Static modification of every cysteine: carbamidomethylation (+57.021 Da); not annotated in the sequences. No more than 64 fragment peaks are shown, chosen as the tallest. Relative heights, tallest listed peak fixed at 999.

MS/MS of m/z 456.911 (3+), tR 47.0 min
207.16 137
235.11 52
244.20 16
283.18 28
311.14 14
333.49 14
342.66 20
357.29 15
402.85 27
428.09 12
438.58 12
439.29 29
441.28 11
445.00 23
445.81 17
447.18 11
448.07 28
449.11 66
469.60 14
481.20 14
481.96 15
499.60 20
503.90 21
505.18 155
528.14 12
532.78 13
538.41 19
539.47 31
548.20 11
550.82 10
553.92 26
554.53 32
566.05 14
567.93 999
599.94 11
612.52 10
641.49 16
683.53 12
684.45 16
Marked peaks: 503.90 y_9^2 | 539.47 y_10^2 +A | 567.93 y_11^2 +G | 235.11 b_2 +SF | 207.16 a_2
Likeliest peptide: SFGASGPVKEVYK
Est. probability: 99%
Chemical formula: C63H97N15O19 | Theoretical neutral mass: 1367.7085 Da | Share of listed intensity explained: 62% | Backbone bonds with an ion: 3 of 12 | Observed mass: 1367.711 Da

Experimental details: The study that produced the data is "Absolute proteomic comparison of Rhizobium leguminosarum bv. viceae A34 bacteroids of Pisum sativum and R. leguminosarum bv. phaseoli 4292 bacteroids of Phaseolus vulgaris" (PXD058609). Experimental condition: material: root nodule bacteroids. For digestion, trypsin was used. How were the spectra acquired? On LTQ Orbitrap, using CID. The fragment scans are low resolution (about ±0.5 m/z).